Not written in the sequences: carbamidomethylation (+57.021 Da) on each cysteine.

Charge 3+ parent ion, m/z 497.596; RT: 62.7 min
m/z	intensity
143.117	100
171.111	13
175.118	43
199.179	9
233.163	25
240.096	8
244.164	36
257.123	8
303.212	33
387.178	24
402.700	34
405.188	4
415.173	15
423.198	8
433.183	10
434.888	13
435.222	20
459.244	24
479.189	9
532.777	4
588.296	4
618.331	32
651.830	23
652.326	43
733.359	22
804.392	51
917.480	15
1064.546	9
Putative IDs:
#1 GIQQFLADWEKR [firm]
PTMs: none; Elemental formula: C68H103N19O19; Monoisotopic mass: 1489.7678 Da; Precursor neutral mass: 1489.766 Da; Stretches of unproven order: G1-I2, W9-E10
Identified fragments: 143.12 = a2, 171.11 = b2, 175.12 = y1, 257.12 = QQ internal, 303.21 = y2, 402.70 = y6(2+), 459.24 = y7(2+), 532.78 = y8(2+), 588.30 = y9-NH3(2+), 618.33 = y4, 651.83 = y10-H2O(2+), 652.33 = y10-NH3(2+), 733.36 = y5, 804.39 = y6, 917.48 = y7, 1064.55 = y8

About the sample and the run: Peptides were produced with trypsin as the protease. Data acquired on Q Exactive.